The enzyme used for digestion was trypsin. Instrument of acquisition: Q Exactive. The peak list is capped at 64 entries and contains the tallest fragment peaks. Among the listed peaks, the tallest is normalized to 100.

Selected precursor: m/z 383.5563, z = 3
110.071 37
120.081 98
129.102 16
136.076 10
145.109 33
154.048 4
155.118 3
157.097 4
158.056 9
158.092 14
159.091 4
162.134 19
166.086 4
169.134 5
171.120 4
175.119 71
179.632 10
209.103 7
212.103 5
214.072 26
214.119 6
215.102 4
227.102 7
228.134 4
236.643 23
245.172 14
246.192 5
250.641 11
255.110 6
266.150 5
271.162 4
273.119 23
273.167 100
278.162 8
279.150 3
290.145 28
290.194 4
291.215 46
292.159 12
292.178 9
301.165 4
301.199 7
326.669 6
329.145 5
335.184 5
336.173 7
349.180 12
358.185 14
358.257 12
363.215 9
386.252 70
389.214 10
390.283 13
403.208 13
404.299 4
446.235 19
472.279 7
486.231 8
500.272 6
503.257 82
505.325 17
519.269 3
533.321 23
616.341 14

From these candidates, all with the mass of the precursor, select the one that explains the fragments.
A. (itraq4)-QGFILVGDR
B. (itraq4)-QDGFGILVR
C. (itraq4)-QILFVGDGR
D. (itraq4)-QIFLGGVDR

The answer is D, (itraq4)-QIFLGGVDR.

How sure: 99%
Identified fragments: 175.119 is y1, 290.145 is y2, 389.214 is y3, 446.235 is y4, 503.257 is y5, 616.341 is y6, 273.167 is b1, 386.252 is b2, 533.321 is b3, 158.092 is y1-NH3, 273.119 is y2-NH3, 486.231 is y5-NH3, 245.172 is a1, 358.257 is a2, 505.325 is a3, 129.102 is internal GV-CO, 157.097 is internal GV, 214.119 is internal GGV, 215.102 is internal VD, 228.134 is internal LGG, 329.145 is internal GGVD, 120.081 is imm. F, 145.109 is cleaved tag